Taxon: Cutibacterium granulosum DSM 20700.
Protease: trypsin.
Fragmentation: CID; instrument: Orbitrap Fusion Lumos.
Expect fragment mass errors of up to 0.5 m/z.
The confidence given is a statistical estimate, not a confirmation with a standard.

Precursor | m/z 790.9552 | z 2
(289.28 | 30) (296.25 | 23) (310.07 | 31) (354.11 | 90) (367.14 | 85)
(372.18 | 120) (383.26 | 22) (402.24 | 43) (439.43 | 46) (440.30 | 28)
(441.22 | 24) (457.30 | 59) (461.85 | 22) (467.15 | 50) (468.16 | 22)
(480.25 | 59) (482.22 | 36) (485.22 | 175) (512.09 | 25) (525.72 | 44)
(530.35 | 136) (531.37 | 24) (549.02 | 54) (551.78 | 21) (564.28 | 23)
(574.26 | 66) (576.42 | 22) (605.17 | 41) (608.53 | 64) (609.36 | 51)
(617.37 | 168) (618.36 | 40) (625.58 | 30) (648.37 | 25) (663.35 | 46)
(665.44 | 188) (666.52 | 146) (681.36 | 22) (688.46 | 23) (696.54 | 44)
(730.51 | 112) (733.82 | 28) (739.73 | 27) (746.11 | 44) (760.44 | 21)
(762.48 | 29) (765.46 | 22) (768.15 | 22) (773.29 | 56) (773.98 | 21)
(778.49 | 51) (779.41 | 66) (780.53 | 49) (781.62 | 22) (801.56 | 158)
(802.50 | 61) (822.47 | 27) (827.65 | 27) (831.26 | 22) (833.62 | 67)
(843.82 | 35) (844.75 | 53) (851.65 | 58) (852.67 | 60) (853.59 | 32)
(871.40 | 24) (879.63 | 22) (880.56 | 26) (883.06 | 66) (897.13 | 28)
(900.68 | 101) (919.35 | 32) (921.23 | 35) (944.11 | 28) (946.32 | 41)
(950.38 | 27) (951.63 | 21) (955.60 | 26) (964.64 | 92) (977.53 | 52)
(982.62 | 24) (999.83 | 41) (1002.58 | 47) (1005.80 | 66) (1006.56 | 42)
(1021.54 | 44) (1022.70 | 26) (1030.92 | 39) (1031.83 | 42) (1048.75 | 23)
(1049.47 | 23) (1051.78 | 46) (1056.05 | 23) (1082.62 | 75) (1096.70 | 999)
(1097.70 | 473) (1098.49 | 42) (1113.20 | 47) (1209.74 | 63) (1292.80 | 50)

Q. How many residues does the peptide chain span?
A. A total of 14 residues.

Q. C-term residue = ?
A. R, arginine.

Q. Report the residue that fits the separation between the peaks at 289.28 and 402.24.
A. With a residue mass of 113.08, leucine or isoleucine (L/I) matches the gap of 112.96.

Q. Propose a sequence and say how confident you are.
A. ELEIPVVALSQLNR (confident)

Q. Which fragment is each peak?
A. 289.28: y2 | 354.11: b3-H2O | 372.18: b3 | 402.24: y3 | 457.30: a4 | 485.22: b4 | 530.35: y4 | 531.37: y4 13C | 564.28: b5-H2O | 617.37: y5 | 618.36: y5 13C | 663.35: b6-H2O | 681.36: b6 | 730.51: y6 | 762.48: b7-H2O | 780.53: b7 | 781.62: b7 13C | 801.56: y7 | 802.50: y7 13C | 833.62: b8-H2O | 900.68: y8 | 964.64: b9 | 982.62: y9-NH3 | 1096.70: y10 | 1097.70: y10 13C | 1209.74: y11 | 1292.80: b12

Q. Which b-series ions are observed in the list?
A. b3, b4, b6, b7, b9 and b12.

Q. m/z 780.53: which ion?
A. The ion b7 accounts for m/z 780.53: the first 7 residues (ELEIPVV), charge 1+.

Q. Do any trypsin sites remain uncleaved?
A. None present.